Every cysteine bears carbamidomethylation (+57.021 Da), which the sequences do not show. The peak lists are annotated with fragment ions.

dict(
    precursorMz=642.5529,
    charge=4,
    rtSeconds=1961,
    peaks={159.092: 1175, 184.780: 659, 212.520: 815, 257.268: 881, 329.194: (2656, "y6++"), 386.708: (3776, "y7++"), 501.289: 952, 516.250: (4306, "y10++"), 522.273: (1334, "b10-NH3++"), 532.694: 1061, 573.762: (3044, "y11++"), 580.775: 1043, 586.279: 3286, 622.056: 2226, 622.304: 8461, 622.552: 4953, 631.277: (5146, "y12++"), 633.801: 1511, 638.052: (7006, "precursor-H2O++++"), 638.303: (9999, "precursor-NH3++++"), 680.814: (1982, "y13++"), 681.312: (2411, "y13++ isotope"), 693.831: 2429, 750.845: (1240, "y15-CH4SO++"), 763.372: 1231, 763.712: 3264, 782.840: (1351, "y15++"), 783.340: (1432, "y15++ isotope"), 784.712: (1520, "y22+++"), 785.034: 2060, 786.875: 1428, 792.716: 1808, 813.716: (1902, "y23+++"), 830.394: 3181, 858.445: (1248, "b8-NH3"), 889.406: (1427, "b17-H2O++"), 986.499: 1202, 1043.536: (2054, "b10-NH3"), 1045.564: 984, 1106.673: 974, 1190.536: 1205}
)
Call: QSGSFRVLQGM[+15.9949]VDDGSDDRPAGTR (0.90)
Mods: oxidation on M11 | Elemental formula: C103H167N35O40S | Calculated mass: 2566.1830 Da | Intensity explained: 54% | Taxon: Homo sapiens

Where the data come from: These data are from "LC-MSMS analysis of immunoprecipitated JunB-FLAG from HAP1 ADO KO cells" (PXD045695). Sampled organism(s): Homo sapiens. The sample: strain: HAP1; material: cells; genotype: ADO knockout, transfected with JUNB-FLAG plasmid; health: chronic myelogenous leukemia derived cell line; treatment: non-targeting control siRNA; dose: 25 nM siRNA; medium: IMDM; extract: JUNB-FLAG immunoprecipitation (Flag-Trap), Arg-C digest. MS/MS on Orbitrap Eclipse, fragmentation by HCD.